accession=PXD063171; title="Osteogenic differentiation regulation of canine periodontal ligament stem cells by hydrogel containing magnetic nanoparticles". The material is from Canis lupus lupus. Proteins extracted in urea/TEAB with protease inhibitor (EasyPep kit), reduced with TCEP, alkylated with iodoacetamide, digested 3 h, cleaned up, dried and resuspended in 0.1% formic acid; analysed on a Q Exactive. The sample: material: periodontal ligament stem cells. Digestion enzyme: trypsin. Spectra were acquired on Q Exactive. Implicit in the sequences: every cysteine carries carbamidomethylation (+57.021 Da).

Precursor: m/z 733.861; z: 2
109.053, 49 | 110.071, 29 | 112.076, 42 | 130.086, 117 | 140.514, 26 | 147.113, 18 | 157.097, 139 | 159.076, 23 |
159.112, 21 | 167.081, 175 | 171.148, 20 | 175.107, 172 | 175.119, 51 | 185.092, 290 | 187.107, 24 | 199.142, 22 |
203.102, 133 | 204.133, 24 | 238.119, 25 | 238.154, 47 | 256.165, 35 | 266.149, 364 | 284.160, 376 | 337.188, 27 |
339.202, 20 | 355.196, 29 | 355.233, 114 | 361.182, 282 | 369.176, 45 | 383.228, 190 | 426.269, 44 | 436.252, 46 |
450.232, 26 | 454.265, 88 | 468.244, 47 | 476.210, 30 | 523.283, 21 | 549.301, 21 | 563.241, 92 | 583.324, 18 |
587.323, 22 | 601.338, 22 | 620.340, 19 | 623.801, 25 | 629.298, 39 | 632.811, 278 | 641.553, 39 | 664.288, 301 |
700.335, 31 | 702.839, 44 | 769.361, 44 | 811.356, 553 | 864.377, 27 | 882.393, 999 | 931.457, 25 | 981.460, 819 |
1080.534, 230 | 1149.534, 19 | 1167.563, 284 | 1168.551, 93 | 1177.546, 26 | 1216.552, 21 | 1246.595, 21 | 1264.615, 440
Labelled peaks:
882.39,y8+
981.46,y9+
811.36,y7+
1264.62,y12+
284.16,int. PSV
266.15,int. PSV-H2O
664.29,y6+
185.09,b2-H2O+
1167.56,y11+
361.18,y3+
632.81,y12++
1080.53,y10+
383.23,int. PSVV
175.11,a2+
203.10,b2+
563.24,y5+
454.27,int. PSVVA
175.12,y1+
468.24,b5-H2O+
369.18,b4-H2O+
476.21,y4+
864.38,y8-H2O+
623.80,y12-H2O++
187.11,int. SV
199.14,int. VV
601.34,int. PSVVAF
1246.60,y12-H2O+
159.11,int. SV-CO
171.15,int. VV-CO
Match: TTPSVVAFTSDGER (confidence 0.99)
Modifications: none
Monoisotopic mass: 1465.7049 Da
Bond coverage: 11 of 13
Residues the ladder does not order: G12-E13